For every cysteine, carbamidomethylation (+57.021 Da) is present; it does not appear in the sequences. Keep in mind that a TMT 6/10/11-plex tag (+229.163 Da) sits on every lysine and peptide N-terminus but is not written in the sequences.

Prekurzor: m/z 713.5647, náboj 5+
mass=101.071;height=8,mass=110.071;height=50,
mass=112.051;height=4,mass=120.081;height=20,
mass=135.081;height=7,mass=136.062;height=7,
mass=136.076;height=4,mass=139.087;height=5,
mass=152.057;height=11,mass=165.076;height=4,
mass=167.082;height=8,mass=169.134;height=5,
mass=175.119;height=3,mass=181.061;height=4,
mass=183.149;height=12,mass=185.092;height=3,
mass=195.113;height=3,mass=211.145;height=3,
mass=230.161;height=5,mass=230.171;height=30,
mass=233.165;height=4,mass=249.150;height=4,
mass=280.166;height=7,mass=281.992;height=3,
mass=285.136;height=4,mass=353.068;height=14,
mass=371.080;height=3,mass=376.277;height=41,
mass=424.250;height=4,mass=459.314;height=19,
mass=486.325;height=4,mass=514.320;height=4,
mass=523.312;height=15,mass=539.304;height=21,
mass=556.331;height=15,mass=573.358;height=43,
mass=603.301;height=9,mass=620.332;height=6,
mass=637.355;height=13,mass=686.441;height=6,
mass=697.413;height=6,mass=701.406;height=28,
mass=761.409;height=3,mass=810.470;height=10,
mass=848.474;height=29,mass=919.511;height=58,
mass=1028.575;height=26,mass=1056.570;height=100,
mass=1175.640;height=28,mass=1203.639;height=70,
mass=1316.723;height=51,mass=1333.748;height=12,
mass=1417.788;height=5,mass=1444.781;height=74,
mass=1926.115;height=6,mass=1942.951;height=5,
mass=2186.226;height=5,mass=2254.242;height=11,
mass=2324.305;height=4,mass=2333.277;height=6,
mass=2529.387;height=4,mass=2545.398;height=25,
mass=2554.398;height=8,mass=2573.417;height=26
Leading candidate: QTELFAHFIQPSAQKS(ph)PTS(ph)PLNM(ox)K (prob. 0.60); or QTELFAHFIQPS(ph)AQKSPTS(ph)PLNM(ox)K (prob. 0.10); or QTELFAHFIQPSAQKS(ph)PT(ph)SPLNM(ox)K (prob. 0.10); or QTELFAHFIQPSAQKSPT(ph)S(ph)PLNM(ox)K (prob. 0.10)
Same sequence; the site is what is uncertain.
From protein: SWI/SNF-related matrix-associated actin-dependent regulator of chromatin subfamily A member 1 (SMARCA1, P28370); Protein's organism: Homo sapiens; Precursor neutral mass: 3562.787 Da
Fragment ions, assuming the first:
mass=101.071;height=8 "imm Q",mass=110.071;height=50 "imm H",
mass=112.051;height=4 "n/a",mass=120.081;height=20 "imm F",
mass=135.081;height=7 "n/a",mass=136.062;height=7 "n/a",
mass=136.076;height=4 "n/a",mass=139.087;height=5 "n/a",
mass=152.057;height=11 "n/a",mass=165.076;height=4 "n/a",
mass=167.082;height=8 "int(PS-H2O)",mass=169.134;height=5 "n/a",
mass=175.119;height=3 "n/a",mass=181.061;height=4 "n/a",
mass=183.149;height=12 "int(PL-CO)",mass=185.092;height=3 "int(PS)",
mass=195.113;height=3 "n/a",mass=211.145;height=3 "int(PL)",
mass=230.161;height=5 "n/a",mass=230.171;height=30 "cleaved tag",
mass=233.165;height=4 "n/a",mass=249.150;height=4 "n/a",
mass=280.166;height=7 "n/a",mass=281.992;height=3 "n/a",
mass=285.136;height=4 "int(HF)",mass=353.068;height=14 "n/a",
mass=371.080;height=3 "n/a",mass=376.277;height=41 "y1",
mass=424.250;height=4 "y5++",mass=459.314;height=19 "y2-CH4SO",
mass=486.325;height=4 "int(QK)",mass=514.320;height=4 "n/a",
mass=523.312;height=15 "y2",mass=539.304;height=21 "n/a",
mass=556.331;height=15 "n/a",mass=573.358;height=43 "y3-CH4SO",
mass=603.301;height=9 "n/a",mass=620.332;height=6 "y3-NH3",
mass=637.355;height=13 "y3",mass=686.441;height=6 "y4-CH4SO",
mass=697.413;height=6 "n/a",mass=701.406;height=28 "b4",
mass=761.409;height=3 "n/a",mass=810.470;height=10 "n/a",
mass=848.474;height=29 "b5",mass=919.511;height=58 "b6",
mass=1028.575;height=26 "a7",mass=1056.570;height=100 "b7",
mass=1175.640;height=28 "a8",mass=1203.639;height=70 "b8",
mass=1316.723;height=51 "b9",mass=1333.748;height=12 "n/a",
mass=1417.788;height=5 "n/a",mass=1444.781;height=74 "b10",
mass=1926.115;height=6 "n/a",mass=1942.951;height=5 "n/a",
mass=2186.226;height=5 "n/a",mass=2254.242;height=11 "b16-H3PO4",
mass=2324.305;height=4 "n/a",mass=2333.277;height=6 "n/a",
mass=2529.387;height=4 "n/a",mass=2545.398;height=25 "n/a",
mass=2554.398;height=8 "n/a",mass=2573.417;height=26 "n/a"

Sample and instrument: The biological material was derived from Homo sapiens. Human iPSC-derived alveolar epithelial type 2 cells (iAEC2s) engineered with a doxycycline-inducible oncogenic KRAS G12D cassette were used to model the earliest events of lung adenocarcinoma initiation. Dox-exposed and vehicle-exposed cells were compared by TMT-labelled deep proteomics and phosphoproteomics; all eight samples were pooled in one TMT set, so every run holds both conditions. Experimental condition: strain: iPSC line with NKX2-1 GFP and SFTPC tdTomato reporters; material: iPSC-derived alveolar epithelial type 2 cells; genotype: doxycycline-inducible KRAS G12D in AAVS1; extract: phosphopeptide enrichment; tmt mix: doxycycline vs vehicle. The protease used was trypsin. MS/MS acquired on Q Exactive HF-X. The peak lists were processed by MaxQuant, which moves fragments of known charge to their 1+ m/z.